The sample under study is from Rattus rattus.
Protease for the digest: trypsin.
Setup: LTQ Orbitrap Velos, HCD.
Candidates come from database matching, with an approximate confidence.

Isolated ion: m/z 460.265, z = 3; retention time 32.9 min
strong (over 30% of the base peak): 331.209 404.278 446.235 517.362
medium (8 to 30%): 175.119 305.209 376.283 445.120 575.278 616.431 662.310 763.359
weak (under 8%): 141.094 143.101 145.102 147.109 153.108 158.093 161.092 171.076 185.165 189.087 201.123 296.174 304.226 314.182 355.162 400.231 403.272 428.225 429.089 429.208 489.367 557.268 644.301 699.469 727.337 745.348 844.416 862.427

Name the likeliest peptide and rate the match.
* (itraq8)-VIVTSEN(deam)GVR (0.99)

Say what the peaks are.
y(1): 175.12
y(3): 331.21
y(4): 446.24
y(5): 575.28
y(6): 662.31
y(7): 763.36
y(8): 862.43
b(1): 404.28
b(2): 517.36
b(3): 616.43
y(1)-NH3: 158.09
y(3)-NH3: 314.18
y(4)-H2O: 428.23
y(4)-NH3: 429.21
y(5)-H2O: 557.27
y(6)-H2O: 644.30
y(7)-H2O: 745.35
y(8)-H2O: 844.42
b(4)-H2O: 699.47
a(1): 376.28
a(2): 489.37
TS-CO internal: 161.09
TS-H2O internal: 171.08
TS internal: 189.09
VT internal: 201.12
tag ion: 305.21

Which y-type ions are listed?
y1, y3, y4, y5, y6, y7 and y8.

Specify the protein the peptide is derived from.
Tubulin tyrosine ligase like 12 (Ttll12, D4A1Q9, Rattus norvegicus), residues 145 to 154.

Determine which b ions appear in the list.
b1, b2 and b3.